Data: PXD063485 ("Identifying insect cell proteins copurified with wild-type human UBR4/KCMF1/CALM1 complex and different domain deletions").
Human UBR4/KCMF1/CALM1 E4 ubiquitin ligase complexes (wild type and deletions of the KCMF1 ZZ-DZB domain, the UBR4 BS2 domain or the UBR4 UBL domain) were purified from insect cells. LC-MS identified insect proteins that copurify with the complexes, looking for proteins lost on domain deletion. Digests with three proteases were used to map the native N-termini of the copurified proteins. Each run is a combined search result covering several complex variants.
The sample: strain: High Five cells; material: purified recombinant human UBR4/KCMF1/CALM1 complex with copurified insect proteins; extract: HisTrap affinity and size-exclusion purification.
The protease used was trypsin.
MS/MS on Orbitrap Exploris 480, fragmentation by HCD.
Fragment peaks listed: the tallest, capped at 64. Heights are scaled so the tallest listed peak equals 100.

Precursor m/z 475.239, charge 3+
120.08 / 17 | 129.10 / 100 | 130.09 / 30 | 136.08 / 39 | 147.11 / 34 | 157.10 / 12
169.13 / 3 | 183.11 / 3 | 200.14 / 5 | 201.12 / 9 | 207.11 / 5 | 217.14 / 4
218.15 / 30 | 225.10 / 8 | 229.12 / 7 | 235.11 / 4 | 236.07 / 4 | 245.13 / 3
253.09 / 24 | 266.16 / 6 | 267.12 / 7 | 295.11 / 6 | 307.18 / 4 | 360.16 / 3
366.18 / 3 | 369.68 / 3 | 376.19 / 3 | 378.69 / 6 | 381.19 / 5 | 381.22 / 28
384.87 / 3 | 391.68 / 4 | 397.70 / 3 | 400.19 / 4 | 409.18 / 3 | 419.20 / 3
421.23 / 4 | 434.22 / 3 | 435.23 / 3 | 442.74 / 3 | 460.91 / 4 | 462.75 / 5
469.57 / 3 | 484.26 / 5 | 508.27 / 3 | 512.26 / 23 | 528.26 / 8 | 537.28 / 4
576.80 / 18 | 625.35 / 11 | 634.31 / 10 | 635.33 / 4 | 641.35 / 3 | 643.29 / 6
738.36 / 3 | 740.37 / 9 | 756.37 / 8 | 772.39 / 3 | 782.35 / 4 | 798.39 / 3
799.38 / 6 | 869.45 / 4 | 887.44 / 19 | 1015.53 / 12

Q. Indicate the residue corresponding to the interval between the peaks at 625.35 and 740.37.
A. The gap equals 115.02 and corresponds to aspartate (D), which has a residue mass of 115.03.

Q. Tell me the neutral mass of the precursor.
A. 1422.695 Da; that is (m/z − 1.00728) times 3.

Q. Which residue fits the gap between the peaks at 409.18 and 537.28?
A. A residue mass of 128.09, that of lysine (K), matches the observed gap of 128.10.

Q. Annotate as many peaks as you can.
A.
ion	m/z
F immonium	120.08
a1	129.10
y1-NH3	130.09
Y immonium	136.08
y1	147.11
b1	157.10
y2-H2O	200.14
y2-NH3	201.12
internal-YA-CO	207.11
internal-LM-CO	217.14
y2	218.15
internal-DH-CO	225.10
internal-DL	229.12
internal-YA	235.11
internal-LM	245.13
internal-DH	253.09
internal-HK	266.16
internal-MY-CO	267.12
internal-MY	295.11
internal-DLM	360.16
internal-FDL	376.19
a3	381.19
y3	381.22
y9+++	384.87
b6-NH3++	391.68
b6++	400.19
b3	409.18
precursor-NH3+++	469.57
y8++	508.27
y4	512.26
internal-DHKF	528.26
b4	537.28
y9++	576.80
y5	625.35
y10++	634.31
y6	740.37
b6-NH3	782.35
b6	799.38
y7	887.44
y8	1015.53

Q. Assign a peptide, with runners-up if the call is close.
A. [Carbamyl]-LDHKFDLMYAK
Reliability: very likely, 85%
Could also be: something unlisted [long shot, 15%]